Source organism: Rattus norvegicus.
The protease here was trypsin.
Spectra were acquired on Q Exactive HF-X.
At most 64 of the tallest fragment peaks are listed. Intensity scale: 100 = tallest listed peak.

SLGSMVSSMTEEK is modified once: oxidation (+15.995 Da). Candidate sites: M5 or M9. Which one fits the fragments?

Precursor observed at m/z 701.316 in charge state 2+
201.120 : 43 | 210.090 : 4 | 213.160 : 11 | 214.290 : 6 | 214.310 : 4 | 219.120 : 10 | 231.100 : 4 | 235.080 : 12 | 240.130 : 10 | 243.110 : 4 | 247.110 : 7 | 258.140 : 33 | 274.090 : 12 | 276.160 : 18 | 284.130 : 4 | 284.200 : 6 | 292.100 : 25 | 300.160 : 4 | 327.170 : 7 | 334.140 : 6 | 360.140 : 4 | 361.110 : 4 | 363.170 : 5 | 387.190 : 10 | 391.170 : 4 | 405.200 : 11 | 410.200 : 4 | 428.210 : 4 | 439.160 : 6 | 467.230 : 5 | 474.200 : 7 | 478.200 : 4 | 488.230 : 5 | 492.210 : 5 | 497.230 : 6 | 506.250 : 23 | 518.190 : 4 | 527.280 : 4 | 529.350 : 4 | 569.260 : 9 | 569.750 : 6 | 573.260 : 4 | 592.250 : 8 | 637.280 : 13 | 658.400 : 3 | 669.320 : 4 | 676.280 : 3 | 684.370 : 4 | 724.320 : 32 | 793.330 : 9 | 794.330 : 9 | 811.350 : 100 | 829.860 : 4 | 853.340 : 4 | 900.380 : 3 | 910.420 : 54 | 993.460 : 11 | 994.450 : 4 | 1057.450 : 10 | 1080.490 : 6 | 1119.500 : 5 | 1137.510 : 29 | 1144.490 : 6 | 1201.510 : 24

Modified at M5: SLGSM[Oxidation]VSSMTEEK. Ion evidence (y6 at 724.320, y7 at 811.350 and y8 at 910.420) fits M5, not M9.

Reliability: 0.99
Identified fragments: 201.120 [b2], 231.100 [internal TE], 240.130 [b3-18], 247.110 [internal M[Oxidation]V], 258.140 [b3], 276.160 [y2], 327.170 [b4-18], 360.140 [internal TEE], 387.190 [y3-18], 405.200 [y3], 474.200 [b5-18], 488.230 [y4-18], 492.210 [b5], 506.250 [y4], 527.280 [b6-64], 573.260 [b6-18], 592.250 [y11-18^2], 637.280 [y5], 669.320 [prec-64^2], 724.320 [y6], 793.330 [y7-18], 794.330 [y7-17], 811.350 [y7], 910.420 [y8], 993.460 [y9-64], 1057.450 [y9], 1080.490 [y10-64], 1137.510 [y11-64], 1144.490 [y10], 1201.510 [y11]